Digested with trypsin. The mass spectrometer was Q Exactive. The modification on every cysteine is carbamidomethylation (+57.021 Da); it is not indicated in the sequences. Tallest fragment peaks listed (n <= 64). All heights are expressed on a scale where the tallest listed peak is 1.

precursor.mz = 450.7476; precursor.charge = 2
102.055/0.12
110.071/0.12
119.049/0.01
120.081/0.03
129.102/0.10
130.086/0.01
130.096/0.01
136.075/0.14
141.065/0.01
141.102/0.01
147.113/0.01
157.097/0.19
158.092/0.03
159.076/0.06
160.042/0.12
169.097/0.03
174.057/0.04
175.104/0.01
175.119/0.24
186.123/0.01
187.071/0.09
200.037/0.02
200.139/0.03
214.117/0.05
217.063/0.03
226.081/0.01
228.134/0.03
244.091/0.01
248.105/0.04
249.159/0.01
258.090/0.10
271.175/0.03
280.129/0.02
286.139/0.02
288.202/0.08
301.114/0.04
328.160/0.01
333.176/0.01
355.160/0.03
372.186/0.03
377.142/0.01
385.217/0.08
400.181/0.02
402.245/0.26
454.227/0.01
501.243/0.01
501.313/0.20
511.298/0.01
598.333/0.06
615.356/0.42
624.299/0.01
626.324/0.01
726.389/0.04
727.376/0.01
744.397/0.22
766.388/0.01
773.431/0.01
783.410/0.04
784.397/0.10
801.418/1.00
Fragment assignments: 175.119 y1 +R, 288.202 y2 +I, 402.245 y3 +N, 501.313 y4 +V, 615.356 y5 +N, 744.397 y6 +E, 801.418 y7 +G, 157.097 b2 +VG, 286.139 b3 +E, 400.181 b4 +N, 158.092 y1-NH3, 271.175 y2-NH3, 385.217 y3-NH3, 598.333 y5-NH3, 727.376 y6-NH3, 783.410 y7-H2O, 784.397 y7-NH3, 129.102 a2, 372.186 a4, 159.076 internal GE-CO, 186.123 internal NV-CO, 187.071 internal GE, 200.139 internal NI-CO, 214.117 internal NV, 226.081 internal EN-H2O, 228.134 internal NI, 244.091 internal EN, 301.114 internal GEN, 328.160 internal NVN, 102.055 Imm-E
Putative peptide: VGENVNIR, probability 0.99
PTMs: none
Matched intensity: 79%
Backbone bonds with an ion: 7 of 7
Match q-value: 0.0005